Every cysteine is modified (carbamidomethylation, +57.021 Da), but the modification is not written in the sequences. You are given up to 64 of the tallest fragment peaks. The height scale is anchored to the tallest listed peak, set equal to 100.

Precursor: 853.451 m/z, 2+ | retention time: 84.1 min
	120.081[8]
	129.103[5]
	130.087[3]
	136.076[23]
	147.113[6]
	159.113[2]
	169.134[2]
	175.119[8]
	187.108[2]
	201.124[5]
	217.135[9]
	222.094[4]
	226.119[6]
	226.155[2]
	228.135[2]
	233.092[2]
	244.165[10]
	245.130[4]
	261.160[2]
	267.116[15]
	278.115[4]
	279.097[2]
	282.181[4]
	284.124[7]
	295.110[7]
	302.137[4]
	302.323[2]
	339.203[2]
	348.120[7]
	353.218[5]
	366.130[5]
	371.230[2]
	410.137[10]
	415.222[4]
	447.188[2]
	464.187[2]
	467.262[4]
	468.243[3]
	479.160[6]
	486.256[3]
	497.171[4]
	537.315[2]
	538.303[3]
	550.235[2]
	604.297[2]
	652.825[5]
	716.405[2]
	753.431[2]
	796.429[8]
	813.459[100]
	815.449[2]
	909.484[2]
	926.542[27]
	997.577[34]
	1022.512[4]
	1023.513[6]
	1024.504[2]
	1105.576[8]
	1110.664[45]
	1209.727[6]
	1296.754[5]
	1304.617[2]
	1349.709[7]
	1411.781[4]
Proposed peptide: MYDSVLALPGALQATR
Probability: 99%
Modifications: none | Formula: C75H124N20O23S | Intensity explained: 73% | Bond coverage: 9 of 15 | Measured neutral mass: 1704.887 Da
Marked peaks: y1 = 175.119, y7 = 716.405, y8 = 813.459, y9 = 926.542, y10 = 997.577, y11 = 1110.664, y12 = 1209.727, y13 = 1296.754, y14 = 1411.781, b2 = 295.110, b3 = 410.137, b4 = 497.171, y8-NH3 = 796.429, b4-H2O = 479.160, a2 = 267.116, internal SV-CO = 159.113, internal SV = 187.108, internal PGA = 226.119, internal YD = 279.097, internal ALP = 282.181, internal DSV-H2O = 284.124, internal DSV = 302.137, internal ALPG = 339.203, internal YDS-H2O = 348.120, internal YDS = 366.130, internal SVLA = 371.230, internal DSVL = 415.222, internal PGALQ = 467.262, imm(Y) = 136.076

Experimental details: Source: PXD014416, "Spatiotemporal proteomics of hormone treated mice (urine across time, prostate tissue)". Sample origin: Mus musculus. Experimental condition: material: prostate; treatment: untreated; time: 8 weeks. Enzymatic digestion was performed using trypsin. MS2 spectra: HCD, acquired on Q Exactive.